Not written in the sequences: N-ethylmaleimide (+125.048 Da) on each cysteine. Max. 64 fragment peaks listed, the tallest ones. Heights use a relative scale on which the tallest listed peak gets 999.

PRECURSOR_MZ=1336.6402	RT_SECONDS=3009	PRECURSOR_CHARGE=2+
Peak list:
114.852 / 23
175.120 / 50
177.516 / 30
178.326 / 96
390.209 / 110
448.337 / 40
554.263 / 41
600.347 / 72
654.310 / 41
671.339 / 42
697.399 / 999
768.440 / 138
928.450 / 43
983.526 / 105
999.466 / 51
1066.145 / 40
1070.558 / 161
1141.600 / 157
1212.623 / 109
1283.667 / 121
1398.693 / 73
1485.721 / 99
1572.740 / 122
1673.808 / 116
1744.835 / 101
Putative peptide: ALDNSAVEQATSSDAAASSQAPPLSQR (near certain, 99%)
PTMs: none
Molecular formula: C108H178N34O45
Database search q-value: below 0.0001
Peptide ends: one end was not made by the enzyme
Residues whose order the peaks leave open: A1-V7, E8-Q9, S19-Q20, P23-L24, S25-Q26
Annotation:
- y1, 175.12
- y3, 390.21
- b6-H2O, 554.26
- y5, 600.35
- b7-NH3, 654.31
- b7, 671.34
- y6, 697.40
- y7, 768.44
- b9, 928.45
- y9, 983.53
- b10, 999.47
- y10, 1070.56
- y11, 1141.60
- y12, 1212.62
- y13, 1283.67
- y14, 1398.69
- y15, 1485.72
- y16, 1572.74
- y17, 1673.81
- y18, 1744.84

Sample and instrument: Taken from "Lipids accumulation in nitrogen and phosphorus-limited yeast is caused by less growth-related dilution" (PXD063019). Species listed for the study: Yarrowia lipolytica and Rhodotorula toruloides. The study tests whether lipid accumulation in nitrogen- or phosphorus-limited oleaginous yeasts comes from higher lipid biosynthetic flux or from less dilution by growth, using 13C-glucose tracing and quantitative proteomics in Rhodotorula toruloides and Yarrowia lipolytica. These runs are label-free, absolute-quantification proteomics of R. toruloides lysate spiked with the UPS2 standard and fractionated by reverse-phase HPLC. Protease for the digest: trypsin. Peptide fragmentation: HCD.